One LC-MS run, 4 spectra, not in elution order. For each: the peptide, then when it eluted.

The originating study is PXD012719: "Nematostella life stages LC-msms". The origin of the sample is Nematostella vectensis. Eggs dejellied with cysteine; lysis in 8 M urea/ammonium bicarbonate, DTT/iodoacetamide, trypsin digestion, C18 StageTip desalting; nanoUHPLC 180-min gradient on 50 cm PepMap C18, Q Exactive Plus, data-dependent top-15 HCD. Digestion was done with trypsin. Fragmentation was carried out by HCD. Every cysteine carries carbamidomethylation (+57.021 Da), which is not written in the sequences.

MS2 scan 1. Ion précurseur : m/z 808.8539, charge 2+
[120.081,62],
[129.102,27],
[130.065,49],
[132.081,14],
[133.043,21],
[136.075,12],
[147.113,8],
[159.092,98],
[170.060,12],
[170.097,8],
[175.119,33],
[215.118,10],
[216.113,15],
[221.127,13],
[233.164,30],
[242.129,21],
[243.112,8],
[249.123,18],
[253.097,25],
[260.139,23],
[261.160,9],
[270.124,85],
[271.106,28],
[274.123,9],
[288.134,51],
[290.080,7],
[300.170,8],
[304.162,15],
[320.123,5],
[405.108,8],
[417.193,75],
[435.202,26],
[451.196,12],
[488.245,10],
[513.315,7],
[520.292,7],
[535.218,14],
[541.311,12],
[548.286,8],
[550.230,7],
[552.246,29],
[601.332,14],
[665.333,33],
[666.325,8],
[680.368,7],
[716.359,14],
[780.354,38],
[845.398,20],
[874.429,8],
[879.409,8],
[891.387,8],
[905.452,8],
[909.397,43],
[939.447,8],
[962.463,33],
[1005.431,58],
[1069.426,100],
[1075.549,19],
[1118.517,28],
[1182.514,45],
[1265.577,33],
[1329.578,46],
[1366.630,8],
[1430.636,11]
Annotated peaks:
- 175.119: y1
- 304.162: y2
- 451.196: y3
- 552.246: y4
- 665.333: y5
- 780.354: y6
- 909.397: y7
- 1069.426: y8
- 535.218: y8 2+
- 1182.514: y9
- 1329.578: y10
- 1430.636: y11
- 288.134: b2
- 435.202: b3
- 548.286: b4
- 488.245: y4-CH4SO
- 601.332: y5-CH4SO
- 716.359: y6-CH4SO
- 845.398: y7-CH4SO
- 891.387: y7-H2O
- 1005.431: y8-CH4SO
- 1118.517: y9-CH4SO
- 1265.577: y10-CH4SO
- 1366.630: y11-CH4SO
- 270.124: b2-H2O
- 417.193: b3-H2O
- 260.139: a2
- 520.292: a4
- 221.127: int TF-CO
- 233.164: int FL-CO
- 249.123: int TF
- 261.160: int FL
- 274.123: int LC
- 290.080: int CE
- 405.108: int CED
- 550.230: int FLCE
- 120.081: imm F
- 133.043: imm C(cam)
- 159.092: imm W
Suggested sequence: WTFLCEDLTM(ox)ER
Reliability: near certain, 99%
RT: 106.4 min

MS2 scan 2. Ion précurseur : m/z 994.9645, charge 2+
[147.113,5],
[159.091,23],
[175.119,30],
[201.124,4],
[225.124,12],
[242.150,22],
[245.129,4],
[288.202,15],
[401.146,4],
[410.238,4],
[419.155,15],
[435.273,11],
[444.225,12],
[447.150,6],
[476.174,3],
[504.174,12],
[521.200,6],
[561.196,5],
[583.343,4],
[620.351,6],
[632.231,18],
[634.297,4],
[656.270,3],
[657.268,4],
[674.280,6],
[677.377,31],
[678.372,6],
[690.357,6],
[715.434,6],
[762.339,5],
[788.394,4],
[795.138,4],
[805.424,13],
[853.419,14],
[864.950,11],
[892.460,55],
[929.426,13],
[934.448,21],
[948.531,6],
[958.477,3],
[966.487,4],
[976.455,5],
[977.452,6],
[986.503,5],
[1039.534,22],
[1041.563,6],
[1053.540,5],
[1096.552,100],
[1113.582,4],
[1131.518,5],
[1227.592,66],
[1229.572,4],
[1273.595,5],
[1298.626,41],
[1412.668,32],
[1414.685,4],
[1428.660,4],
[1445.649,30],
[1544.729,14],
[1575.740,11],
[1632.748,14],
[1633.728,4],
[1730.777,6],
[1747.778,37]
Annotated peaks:
- 175.119: y1
- 288.202: y2
- 435.273: y3
- 620.351: y5
- 677.377: y6
- 805.424: y7
- 892.460: y8
- 1039.534: y9
- 1096.552: y10
- 1227.592: y11
- 1298.626: y12
- 1412.668: y13
- 1575.740: y14
- 1632.748: y15
- 1747.778: y16
- 242.150: b2
- 762.339: b7
- 788.394: y7-NH3
- 1730.777: y16-NH3
- 929.426: y17-H2O 2+
- 225.124: b2-NH3
- 674.280: b6-NH3
Suggested sequence: LQN(deam)GYNAMGFSQGGQFLR
Reliability: near certain, 98%
RT: 102.7 min

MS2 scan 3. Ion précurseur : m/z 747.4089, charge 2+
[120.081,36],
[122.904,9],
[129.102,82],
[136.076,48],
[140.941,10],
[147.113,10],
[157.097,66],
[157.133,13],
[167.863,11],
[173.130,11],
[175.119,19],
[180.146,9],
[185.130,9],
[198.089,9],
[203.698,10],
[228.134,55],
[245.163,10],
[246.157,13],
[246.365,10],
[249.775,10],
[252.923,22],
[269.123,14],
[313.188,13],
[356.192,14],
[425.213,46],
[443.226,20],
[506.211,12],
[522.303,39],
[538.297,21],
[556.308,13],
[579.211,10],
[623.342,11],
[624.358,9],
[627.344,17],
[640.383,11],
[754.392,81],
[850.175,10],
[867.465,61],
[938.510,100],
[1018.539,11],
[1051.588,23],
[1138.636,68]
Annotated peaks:
- 175.119: y1
- 246.157: y2
- 522.303: y4
- 623.342: y5
- 754.392: y6
- 867.465: y7
- 938.510: y8
- 1051.588: y9
- 1138.636: y10
- 157.097: b1
- 228.134: b2
- 356.192: b3
- 443.226: b4
- 556.308: b5
- 627.344: b6
- 425.213: b4-H2O
- 538.297: b5-H2O
- 129.102: a1
- 157.133: int LA-CO
- 185.130: int LA
- 136.076: imm Y
Suggested sequence: (carb)-LAQSLAIMTYIAR
Reliability: very likely, 90%
RT: 166.2 min

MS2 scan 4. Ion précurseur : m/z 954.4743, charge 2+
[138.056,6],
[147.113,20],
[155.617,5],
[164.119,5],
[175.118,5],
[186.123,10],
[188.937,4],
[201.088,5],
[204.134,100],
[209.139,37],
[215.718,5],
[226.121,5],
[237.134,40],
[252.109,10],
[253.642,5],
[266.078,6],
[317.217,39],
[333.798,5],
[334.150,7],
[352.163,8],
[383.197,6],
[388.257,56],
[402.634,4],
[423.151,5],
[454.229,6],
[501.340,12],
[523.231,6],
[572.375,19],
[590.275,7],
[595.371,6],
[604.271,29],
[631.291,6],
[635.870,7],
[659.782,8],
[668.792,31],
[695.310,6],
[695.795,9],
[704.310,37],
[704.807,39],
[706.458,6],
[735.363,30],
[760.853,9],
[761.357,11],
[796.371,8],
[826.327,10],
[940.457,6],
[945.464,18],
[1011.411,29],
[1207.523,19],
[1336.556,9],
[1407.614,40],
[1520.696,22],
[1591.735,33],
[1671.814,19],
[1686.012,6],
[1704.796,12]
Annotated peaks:
- 147.113: y1
- 204.134: y2
- 317.217: y3
- 388.257: y4
- 501.340: y5
- 572.375: y6
- 1671.814: y17
- 237.134: b2
- 352.163: b3
- 523.231: b5
- 826.327: b8
- 1011.411: b10
- 1207.523: b12
- 604.271: b12 2+
- 668.792: b13 2+
- 1407.614: b14
- 704.310: b14 2+
- 1520.696: b15
- 760.853: b15 2+
- 1591.735: b16
- 796.371: b16 2+
- 186.123: y2-H2O
- 334.150: b3-H2O
- 659.782: b13-H2O 2+
- 695.310: b14-H2O 2+
- 695.795: b14-NH3 2+
- 209.139: a2
- 945.464: parent-H2O 2+
- 201.088: int EA
- 704.807: b14 2+ 13C
- 761.357: b15 2+ 13C
Suggested sequence: HVN(deam)GNSSEQGPVEAIAIGK
Reliability: near certain, 98%
RT: 64.6 min